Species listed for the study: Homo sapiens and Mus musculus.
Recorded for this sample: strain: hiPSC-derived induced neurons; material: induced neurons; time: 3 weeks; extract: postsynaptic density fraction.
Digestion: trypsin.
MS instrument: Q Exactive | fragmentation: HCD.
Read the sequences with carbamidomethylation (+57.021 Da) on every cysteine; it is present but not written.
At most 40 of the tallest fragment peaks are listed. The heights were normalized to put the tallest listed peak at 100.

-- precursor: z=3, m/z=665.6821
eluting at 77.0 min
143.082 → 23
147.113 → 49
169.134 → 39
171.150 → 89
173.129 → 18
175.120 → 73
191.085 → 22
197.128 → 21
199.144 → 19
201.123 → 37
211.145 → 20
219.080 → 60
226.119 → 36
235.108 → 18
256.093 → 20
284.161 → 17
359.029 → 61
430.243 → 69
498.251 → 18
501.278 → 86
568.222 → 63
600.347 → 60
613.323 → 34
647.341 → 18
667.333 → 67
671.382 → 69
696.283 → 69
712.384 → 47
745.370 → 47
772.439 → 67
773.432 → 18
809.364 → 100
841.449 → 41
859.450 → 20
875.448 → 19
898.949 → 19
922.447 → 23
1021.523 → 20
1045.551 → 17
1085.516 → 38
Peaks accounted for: [(147.113, "y1"), (171.150, "a2"), (199.144, "b2"), (284.161, "int. PVS"), (568.222, "y4"), (613.323, "int. PVSLSE"), (696.283, "y5"), (745.370, "y6-CH4SO"), (809.364, "y6"), (898.949, "y15++"), (922.447, "y7"), (1085.516, "y8")]
Possible sequences:
* VVPVSLSEVYLLQCNM(+15.99)K (fairly confident, 90%)
Modified residues: oxidation on M16
Theoretical neutral mass: 1994.0217 Da
Mass error: +1.4 ppm
Share of listed intensity explained: 34%
Precursor neutral mass: 1994.024 Da
Residues the ladder does not order: P3-V9, C14-M16